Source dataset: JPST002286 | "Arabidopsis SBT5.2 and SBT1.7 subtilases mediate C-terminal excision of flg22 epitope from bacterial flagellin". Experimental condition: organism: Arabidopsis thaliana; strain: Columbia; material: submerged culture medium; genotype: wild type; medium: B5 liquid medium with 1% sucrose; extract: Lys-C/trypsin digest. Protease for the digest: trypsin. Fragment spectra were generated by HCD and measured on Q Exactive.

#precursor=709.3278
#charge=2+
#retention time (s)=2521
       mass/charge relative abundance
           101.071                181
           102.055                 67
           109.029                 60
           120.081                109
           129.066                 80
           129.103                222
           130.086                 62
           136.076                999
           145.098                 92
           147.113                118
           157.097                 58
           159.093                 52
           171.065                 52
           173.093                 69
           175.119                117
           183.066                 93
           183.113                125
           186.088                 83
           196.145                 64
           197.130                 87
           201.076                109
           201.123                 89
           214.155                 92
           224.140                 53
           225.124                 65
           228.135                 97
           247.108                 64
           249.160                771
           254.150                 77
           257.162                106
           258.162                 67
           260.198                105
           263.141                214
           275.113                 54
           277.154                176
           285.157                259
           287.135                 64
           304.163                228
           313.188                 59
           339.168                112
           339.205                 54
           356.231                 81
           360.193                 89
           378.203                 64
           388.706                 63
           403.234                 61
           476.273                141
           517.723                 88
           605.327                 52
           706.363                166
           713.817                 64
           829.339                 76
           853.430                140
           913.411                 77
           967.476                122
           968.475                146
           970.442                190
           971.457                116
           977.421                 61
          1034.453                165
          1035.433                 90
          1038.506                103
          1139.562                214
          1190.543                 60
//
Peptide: GAVGVGPM[+15.9949]QWDER
Conf.: 99%
Theoretical neutral mass: 1416.6456 Da; Precursor error: -3.2 ppm; Intensity explained: 20%; Bond coverage: 7 of 12; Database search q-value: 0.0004
Identified fragments:
101.071  a2
102.055  imm. E
129.066  b2
159.093  imm. W
175.119  y1
228.135  b3
257.162  a4
285.157  b4
287.135  y2-17
304.163  y2
517.723  y8^2
970.442  y8-64
977.421  y7
Another precursor seems to contribute: LYTANFTESELK, charge 2, m/z 708.36; its peaks: y1 147.113, y2 260.198, b2 277.154, b3 378.203, y4 476.273, y6 706.363, y7 853.430, y8 967.476, y10 1139.562